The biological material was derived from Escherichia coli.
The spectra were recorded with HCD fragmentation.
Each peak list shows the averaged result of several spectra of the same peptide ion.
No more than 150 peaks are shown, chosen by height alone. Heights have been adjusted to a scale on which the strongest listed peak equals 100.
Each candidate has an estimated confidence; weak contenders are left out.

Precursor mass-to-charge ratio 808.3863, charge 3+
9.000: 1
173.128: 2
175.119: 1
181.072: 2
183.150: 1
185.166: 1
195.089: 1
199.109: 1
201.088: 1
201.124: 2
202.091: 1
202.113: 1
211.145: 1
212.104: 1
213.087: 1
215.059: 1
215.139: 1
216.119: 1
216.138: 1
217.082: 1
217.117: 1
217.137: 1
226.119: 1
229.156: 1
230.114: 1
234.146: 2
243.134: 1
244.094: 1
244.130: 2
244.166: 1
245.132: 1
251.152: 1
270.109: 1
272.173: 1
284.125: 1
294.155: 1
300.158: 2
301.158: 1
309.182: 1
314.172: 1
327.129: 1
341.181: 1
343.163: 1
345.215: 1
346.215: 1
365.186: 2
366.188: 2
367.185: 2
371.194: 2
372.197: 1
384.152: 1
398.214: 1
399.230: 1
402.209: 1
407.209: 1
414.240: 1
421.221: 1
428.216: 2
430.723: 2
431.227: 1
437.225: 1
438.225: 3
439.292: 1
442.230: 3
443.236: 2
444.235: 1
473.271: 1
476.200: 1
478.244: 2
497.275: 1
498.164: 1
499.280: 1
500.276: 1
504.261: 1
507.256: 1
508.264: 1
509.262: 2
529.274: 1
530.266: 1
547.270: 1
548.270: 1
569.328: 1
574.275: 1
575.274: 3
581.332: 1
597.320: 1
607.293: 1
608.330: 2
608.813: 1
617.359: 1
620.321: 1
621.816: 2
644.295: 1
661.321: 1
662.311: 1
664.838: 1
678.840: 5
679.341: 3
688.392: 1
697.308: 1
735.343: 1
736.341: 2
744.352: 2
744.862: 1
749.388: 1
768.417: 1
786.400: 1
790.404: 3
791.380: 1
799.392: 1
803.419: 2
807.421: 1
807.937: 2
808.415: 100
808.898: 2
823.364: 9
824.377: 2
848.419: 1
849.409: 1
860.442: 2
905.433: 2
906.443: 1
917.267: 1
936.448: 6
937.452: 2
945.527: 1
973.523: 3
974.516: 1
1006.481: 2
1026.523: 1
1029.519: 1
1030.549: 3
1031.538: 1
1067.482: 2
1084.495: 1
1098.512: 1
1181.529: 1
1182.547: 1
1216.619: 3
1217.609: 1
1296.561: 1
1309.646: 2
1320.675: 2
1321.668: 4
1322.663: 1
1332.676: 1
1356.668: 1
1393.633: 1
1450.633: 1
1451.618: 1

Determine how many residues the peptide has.
Length: 22 residues.

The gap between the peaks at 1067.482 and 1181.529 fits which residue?
The match is asparagine (N): gap 114.047, residue mass 114.043.

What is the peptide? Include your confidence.
Q[Gln->pyro-Glu]RVHLADGLGPDNMLSEEAMTR, confident

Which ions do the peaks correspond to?
y1 +R at 175.119 | y3 +MT at 407.209 | y4 +A at 478.244 | y5 +E at 607.293 | y6 +E at 736.341 | y7 +S at 823.364 | y8 +L at 936.448 | y9 +M at 1067.482 | y10 +N at 1181.529 | y11 +D at 1296.561 | y12 +P at 1393.633 | y12^2 at 697.308 | y13 +G at 1450.633 | b4 at 504.261 | b5 +L at 617.359 | b5^2 at 309.182 | b6 +A at 688.392 | b7 +D at 803.419 | b7^2 at 402.209 | b8 +G at 860.442 | b8^2 at 430.723 | b9 +L at 973.523 | b10 +G at 1030.549 | b12^2 +PD at 621.816 | b13 +N at 1356.668 | b13^2 at 678.840 | b14^2 +M at 744.352 | b4-NH3^2 at 244.130 | b7-NH3 at 786.400 | b10-NH3^2 at 507.256 | b14-H2O^2 at 735.343 | a9 at 945.527 | int. ADG at 244.094 | int. GPD at 270.109 | int. LAD at 300.158 | int. PDN at 327.129 | int. DGLG at 343.163 | int. GPDN at 384.152 | int. LAD+i at 301.158 | b8^2+i at 431.227 | b13^2+i at 679.341 | b14^2+i at 744.862 | y7+i at 824.377 | y8+i at 937.452 | b9+i at 974.516 | b10+i at 1031.538 | y10+i at 1182.547 | y13+i at 1451.618

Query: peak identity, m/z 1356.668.
The peak at m/z 1356.668 is the ion b13, which here means the first 13 residues (QRVHLADGLGPDN), charge 1+.

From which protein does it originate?
Exopolyphosphatase (ppx, P0AFL6), residues 43 to 64.

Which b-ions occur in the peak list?
b4, b5, b6, b7, b8, b9, b10, b12, b13 and b14.

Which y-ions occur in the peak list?
y1, y3, y4, y5, y6, y7, y8, y9, y10, y11, y12 and y13.